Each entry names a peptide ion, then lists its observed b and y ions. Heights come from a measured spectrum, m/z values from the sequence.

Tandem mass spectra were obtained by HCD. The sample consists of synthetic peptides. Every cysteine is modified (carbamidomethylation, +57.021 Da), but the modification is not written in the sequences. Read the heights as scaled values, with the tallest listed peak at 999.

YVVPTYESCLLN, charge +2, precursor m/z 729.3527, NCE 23
133.061(646) <y1>
246.145(538) <y2>
263.139(999) <b2>
359.229(158) <y3>
362.207(671) <b3>
723.371(233) <b6>
735.334(226) <y6>
1096.498(660) <y9>
1099.476(293) <b9>
1195.566(339) <y10>
1212.561(768) <b10>
1325.645(448) <b11>

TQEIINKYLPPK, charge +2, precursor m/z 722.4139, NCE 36
147.113(59) <y1>
230.114(400) <b2>
244.166(389) <y2>
341.218(999) <y3>
359.156(347) <b3>
454.302(55) <y4>
472.240(107) <b4>
543.340(10) <y9^2+>
585.324(30) <b5>
617.366(28) <y5>
745.461(82) <y6>
827.462(16) <b7>
859.504(63) <y7>
972.588(93) <y8>
990.525(88) <b8>
1085.672(53) <y9>
1103.609(35) <b9>
1214.714(56) <y10>

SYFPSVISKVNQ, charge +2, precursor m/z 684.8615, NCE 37
147.076(240) <y1>
251.103(999) <b2>
261.119(246) <y2>
344.703(8) <y6^2+>
360.188(77) <y3>
398.171(71) <b3>
486.280(233) <y9^2+>
488.283(308) <y4>
495.224(11) <b4>
559.814(19) <y10^2+>
575.315(592) <y5>
688.399(476) <y6>
787.467(185) <y7>
874.499(281) <y8>
971.552(241) <y9>
1118.620(15) <y10>

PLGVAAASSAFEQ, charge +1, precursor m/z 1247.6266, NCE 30
147.076(166) <y1>
211.144(220) <b2>
268.166(553) <b3>
367.234(999) <b4>
423.187(156) <y3>
438.271(781) <b5>
509.308(902) <b6>
580.345(636) <b7>
667.377(346) <b8>
754.409(235) <b9>
825.446(292) <b10>
972.515(200) <b11>
1101.557(189) <b12>

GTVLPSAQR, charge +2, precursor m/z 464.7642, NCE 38
159.076(62) <b2>
175.119(130) <y1>
258.145(54) <b3>
279.653(125) <y5^2+>
303.178(17) <y2>
374.215(33) <y3>
461.247(122) <y4>
558.299(999) <y5>
671.383(164) <y6>
770.452(54) <y7>

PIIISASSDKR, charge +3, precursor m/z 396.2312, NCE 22
152.111(43) <y2^2+>
175.119(32) <y1>
211.144(286) <b2>
296.656(74) <y5^2+>
303.214(66) <y2>
324.228(65) <b3>
375.691(187) <y7^2+>
432.233(339) <y8^2+>
488.775(999) <y9^2+>
505.273(96) <y4>
545.317(342) <y10^2+>
592.305(119) <y5>
750.374(304) <y7>